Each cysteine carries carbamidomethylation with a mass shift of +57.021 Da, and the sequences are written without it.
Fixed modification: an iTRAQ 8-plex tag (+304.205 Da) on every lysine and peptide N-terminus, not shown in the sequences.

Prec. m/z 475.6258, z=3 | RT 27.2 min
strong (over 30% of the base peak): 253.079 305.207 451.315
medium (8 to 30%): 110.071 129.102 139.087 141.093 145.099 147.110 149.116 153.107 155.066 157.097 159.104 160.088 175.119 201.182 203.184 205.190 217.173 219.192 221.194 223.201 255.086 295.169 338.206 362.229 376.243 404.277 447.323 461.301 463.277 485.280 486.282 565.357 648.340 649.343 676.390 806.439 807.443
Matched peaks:
362.229: b1
451.315: y1
461.301: b2
565.357: y2
676.390: b4
Match: GVSQALNK
ID confidence: 99%
PTMs: only the fixed ones | Molecular formula: C48[13C]14H109N17[15N]2O18 | Calculated mass: 1423.8608 Da | Protein's organism: Penaeus vannamei | Order not shown by the fragments: S3-Q4, A5-L6

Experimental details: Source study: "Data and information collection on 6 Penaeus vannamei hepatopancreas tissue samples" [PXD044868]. The sample was sourced from Penaeus vannamei. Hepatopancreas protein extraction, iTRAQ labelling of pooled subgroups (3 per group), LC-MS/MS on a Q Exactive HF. Conditions of this sample: material: hepatopancreas; treatment: white spot syndrome virus infection; time: 12 h post infection. The sample was digested using trypsin. Data acquired on Q Exactive HF.